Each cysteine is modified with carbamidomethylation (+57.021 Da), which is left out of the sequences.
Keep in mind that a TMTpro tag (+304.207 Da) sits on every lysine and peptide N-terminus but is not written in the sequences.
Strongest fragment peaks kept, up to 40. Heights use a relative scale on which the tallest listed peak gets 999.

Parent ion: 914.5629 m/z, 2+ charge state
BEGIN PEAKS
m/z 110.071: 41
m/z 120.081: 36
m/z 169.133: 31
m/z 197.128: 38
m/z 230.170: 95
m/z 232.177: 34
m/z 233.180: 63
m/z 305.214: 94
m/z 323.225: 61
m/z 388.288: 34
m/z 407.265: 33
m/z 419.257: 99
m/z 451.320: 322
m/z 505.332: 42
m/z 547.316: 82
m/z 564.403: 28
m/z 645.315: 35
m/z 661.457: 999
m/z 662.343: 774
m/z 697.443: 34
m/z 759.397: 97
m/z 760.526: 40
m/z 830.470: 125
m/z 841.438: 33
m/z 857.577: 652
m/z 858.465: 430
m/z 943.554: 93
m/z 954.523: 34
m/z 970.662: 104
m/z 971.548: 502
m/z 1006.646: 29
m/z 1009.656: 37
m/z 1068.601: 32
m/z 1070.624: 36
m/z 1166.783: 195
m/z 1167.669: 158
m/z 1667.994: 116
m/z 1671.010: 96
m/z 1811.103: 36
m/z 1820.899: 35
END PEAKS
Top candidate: NQDPVIPVPLK
Certainty: firm
Calculated mass: 1827.1115 Da | Precursor mass error: -0.1 ppm | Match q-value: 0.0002 | Protein: Microtubule-associated protein 6 (Map6, Q63560) | Location: 887-897
Annotation: int PV-CO (169.13), int PV (197.13), whole tag (305.21), int PVIP (407.27), b1 (419.26), y1 (451.32), b2 (547.32), y2 (564.40), b3-NH3 (645.32), y3 (661.46), b3 (662.34), b4 (759.40), y4 (760.53), a5 (830.47), b5-NH3 (841.44), y5 (857.58), b5 (858.47), a6 (943.55), b6-NH3 (954.52), y6 (970.66), b6 (971.55), b7 (1068.60), y8 (1166.78), b8 (1167.67)

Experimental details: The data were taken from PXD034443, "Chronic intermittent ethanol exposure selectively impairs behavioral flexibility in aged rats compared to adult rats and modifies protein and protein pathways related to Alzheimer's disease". The sample was sourced from Rattus norvegicus. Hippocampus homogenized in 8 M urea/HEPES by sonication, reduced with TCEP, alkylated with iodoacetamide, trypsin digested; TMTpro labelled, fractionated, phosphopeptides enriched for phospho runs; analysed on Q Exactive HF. The proteins were cleaved with trypsin. Spectrometer: Q Exactive HF.